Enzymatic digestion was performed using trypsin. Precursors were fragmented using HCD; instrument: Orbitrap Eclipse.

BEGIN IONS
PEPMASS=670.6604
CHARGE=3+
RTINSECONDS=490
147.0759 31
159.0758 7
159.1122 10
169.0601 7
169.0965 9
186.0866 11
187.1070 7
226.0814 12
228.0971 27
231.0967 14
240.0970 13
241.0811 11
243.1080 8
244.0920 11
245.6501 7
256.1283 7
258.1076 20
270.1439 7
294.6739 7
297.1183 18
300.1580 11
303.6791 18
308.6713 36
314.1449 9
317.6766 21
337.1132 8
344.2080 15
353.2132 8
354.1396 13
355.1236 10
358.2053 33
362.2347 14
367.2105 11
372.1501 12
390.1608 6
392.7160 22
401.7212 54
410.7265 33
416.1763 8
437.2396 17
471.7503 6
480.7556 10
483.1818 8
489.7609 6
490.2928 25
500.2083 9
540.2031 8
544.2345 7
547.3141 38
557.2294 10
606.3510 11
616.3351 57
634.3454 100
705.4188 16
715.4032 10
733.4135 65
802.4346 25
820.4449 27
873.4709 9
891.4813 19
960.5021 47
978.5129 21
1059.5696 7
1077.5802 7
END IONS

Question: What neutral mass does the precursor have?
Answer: Computed: 2008.959 Da. Method: (m/z − 1.00728) × 3.

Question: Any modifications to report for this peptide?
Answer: Yes, the peptide is modified: a TMTpro tag on the N-terminus.

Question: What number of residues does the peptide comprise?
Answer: It contains 17 residues.

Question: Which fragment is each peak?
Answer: 147.0759: y1 +Q, 390.1608: y3 +NE, 362.2347: b1 +(tmtpro)-G, 490.2928: b2 +Q, 547.3141: b3 +G, 634.3454: b4 +S, 733.4135: b5 +V, 820.4449: b6 +S, 891.4813: b7 +A, 978.5129: b8 +S, 1077.5802: b9 +V, 258.1076: y2-H2O, 372.1501: y3-H2O, 500.2083: y4-H2O, 616.3351: b4-H2O, 715.4032: b5-H2O, 802.4346: b6-H2O, 873.4709: b7-H2O, 960.5021: b8-H2O, 1059.5696: b9-H2O, 606.3510: a4, 705.4188: a5, 159.0758: internal-SA, 159.1122: internal-SV-CO, 169.0965: internal-SV-H2O, 186.0866: internal-QG, 187.1070: internal-SV, 226.0814: internal-NE-H2O, 231.0967: internal-TE, 243.1080: internal-QN, 244.0920: internal-NE, 314.1449: internal-GQQ, 416.1763: internal-TEGQ

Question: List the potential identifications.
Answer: (tmtpro)-GQGSVSASVTEGQQNEQ (99%)

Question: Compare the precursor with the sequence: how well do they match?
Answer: Against the calculated m/z of 670.6614, the error is -1.4 ppm.

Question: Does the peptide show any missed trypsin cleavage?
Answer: No.

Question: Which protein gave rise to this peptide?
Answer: Protein SEC13 homolog (SEC13, P55735), residues 306 to 322.

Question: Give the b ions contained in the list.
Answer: b1, b2, b3, b4, b5, b6, b7, b8 and b9.